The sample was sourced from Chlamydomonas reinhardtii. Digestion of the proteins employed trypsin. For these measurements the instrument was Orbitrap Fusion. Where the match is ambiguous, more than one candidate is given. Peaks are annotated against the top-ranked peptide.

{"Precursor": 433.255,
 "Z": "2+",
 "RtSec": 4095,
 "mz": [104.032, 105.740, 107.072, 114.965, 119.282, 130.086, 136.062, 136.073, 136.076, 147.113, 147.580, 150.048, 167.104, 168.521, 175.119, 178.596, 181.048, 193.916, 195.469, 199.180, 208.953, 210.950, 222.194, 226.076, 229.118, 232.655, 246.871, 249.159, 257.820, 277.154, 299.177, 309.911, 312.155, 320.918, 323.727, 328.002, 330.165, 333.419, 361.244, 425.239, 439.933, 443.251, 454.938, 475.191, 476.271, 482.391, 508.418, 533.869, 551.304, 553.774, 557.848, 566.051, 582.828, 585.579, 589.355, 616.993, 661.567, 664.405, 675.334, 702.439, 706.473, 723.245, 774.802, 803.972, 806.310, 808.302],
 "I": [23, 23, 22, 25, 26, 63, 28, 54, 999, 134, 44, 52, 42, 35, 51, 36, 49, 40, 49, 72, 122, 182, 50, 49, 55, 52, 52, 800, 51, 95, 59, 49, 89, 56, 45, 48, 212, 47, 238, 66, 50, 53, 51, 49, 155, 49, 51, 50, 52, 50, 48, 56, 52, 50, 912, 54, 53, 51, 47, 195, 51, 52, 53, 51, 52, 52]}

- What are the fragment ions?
  130.086: y1-NH3, 136.076: immonium Y, 147.113: y1, 229.118: internal-ID, 249.159: a2, 277.154: b2, 312.155: internal-IDT-H2O, 330.165: internal-IDT, 361.244: y3, 443.251: internal-IIDT, 476.271: y4, 589.355: y5, 702.439: y6

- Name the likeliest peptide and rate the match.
  1) YIIDTLK (0.99)

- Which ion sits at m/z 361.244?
  At m/z 361.244 the ion is y3, which denotes the last 3 residues (TLK), charge 1+.

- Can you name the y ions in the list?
  y1, y3, y4, y5 and y6.

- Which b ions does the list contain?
  b2.